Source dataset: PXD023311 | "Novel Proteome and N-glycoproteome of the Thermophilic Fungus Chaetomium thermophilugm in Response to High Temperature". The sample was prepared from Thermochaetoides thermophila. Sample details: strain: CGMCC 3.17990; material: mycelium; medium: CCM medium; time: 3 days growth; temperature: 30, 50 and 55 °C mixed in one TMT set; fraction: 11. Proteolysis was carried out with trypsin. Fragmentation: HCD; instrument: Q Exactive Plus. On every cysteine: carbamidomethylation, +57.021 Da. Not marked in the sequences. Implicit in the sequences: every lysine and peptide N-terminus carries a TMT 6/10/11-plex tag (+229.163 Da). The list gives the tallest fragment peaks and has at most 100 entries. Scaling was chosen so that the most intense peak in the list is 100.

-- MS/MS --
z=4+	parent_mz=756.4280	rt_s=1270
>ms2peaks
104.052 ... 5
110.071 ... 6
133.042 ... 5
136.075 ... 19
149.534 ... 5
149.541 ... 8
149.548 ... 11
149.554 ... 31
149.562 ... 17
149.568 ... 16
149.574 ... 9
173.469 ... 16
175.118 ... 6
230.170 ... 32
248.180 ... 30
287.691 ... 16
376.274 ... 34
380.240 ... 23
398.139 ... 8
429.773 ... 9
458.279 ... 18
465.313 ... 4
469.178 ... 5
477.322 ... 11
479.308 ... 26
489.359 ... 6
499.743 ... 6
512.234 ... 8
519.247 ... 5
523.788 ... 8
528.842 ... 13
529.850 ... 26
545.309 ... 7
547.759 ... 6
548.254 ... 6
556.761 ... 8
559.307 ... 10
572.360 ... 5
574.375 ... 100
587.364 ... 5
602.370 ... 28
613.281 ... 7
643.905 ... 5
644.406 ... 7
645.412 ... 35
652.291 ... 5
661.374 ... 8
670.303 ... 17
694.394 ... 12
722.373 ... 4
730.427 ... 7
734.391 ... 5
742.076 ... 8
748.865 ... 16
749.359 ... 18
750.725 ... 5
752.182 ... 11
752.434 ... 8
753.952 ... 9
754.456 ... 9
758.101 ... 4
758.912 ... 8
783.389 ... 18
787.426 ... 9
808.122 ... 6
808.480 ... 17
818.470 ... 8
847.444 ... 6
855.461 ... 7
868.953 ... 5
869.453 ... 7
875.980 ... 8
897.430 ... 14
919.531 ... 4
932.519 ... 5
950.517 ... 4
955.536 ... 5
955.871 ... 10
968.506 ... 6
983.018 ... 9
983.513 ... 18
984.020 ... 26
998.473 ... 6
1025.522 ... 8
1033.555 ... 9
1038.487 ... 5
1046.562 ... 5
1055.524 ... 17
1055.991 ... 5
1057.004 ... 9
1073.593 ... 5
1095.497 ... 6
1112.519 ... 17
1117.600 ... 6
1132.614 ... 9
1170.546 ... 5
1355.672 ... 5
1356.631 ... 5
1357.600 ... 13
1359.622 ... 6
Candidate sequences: {"KGDVVVSEDEGYLDVKPEK": "very strong, 99%"}
PTMs: only the fixed ones
Theoretical neutral mass: 3021.7046 Da
Intensity explained: 34%
Cleavages seen: 14 of 18
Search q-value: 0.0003
From protein: acetyl-CoA C-acetyltransferase (CTHT_0034340, G0S665)
Position in protein: 240-258
Order not fixed by the main ion series: K1-D3, V15-K16, P17-E18
Fragment annotation:
mz,ion
376.274,y1
602.370,y3
529.850,y5++
587.364,y6++
643.905,y7++
753.952,y9++
818.470,y10++
875.980,y11++
984.020,y13++
1033.555,y14++
1132.614,y16++
380.240,b3++
429.773,b4++
479.308,b5++
528.842,b6++
572.360,b7++
694.394,b9++
758.912,b10++
787.426,b11++
868.953,b12++
983.018,b14++
752.182,precursor-NH3++++
136.075,imm Y
230.170,whole tag
644.406,y7++ isotope
752.434,precursor-NH3++++ isotope
754.456,y9++ isotope
869.453,b12++ isotope
983.513,b14++ isotope